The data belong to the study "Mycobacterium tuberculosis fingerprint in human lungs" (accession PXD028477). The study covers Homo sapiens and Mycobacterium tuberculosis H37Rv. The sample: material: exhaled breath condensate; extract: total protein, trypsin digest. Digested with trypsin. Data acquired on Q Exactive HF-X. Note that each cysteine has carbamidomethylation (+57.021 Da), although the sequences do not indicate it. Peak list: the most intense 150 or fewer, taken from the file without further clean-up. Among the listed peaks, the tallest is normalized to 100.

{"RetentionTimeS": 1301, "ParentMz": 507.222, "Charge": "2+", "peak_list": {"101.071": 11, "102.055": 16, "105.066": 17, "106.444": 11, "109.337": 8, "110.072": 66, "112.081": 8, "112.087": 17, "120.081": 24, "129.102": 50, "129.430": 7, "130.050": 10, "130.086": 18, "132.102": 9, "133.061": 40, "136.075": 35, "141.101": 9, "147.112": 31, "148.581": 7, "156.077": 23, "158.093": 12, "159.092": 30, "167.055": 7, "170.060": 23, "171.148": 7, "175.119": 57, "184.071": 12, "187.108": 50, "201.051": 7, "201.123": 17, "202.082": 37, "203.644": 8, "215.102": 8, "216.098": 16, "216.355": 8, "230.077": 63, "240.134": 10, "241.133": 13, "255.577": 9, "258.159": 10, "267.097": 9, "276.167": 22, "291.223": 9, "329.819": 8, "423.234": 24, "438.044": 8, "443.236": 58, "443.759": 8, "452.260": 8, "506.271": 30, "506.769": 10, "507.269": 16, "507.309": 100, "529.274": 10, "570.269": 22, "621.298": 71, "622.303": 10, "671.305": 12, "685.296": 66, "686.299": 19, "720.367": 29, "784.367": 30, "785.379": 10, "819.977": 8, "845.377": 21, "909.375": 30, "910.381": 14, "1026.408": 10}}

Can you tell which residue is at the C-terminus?
Residue: arginine (R).

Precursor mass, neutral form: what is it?
Multiplying (m/z − 1.00728) by 2 gives a neutral mass of 1012.429 Da.

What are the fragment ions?
175.119 is y(1) +R; 276.167 is y(2) +T; 423.234 is y(3) +F; 570.269 is y(4) +M(+15.99); 685.296 is y(5) +D; 784.367 is y(6) +V; 230.077 is b(2) +ND; 158.093 is y(1)-NH3; 258.159 is y(2)-H2O; 506.271 is y(4)-CH4SO; 621.298 is y(5)-CH4SO; 720.367 is y(6)-CH4SO; 202.082 is a(2); 112.087 is immonium R-NH3; 120.081 is immonium F; 622.303 is y(5)-CH4SO M+1; 686.299 is y(5) M+1

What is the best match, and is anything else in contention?
NDVDM(+15.99)FTR
Reliability: 0.99

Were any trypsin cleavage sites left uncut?
No.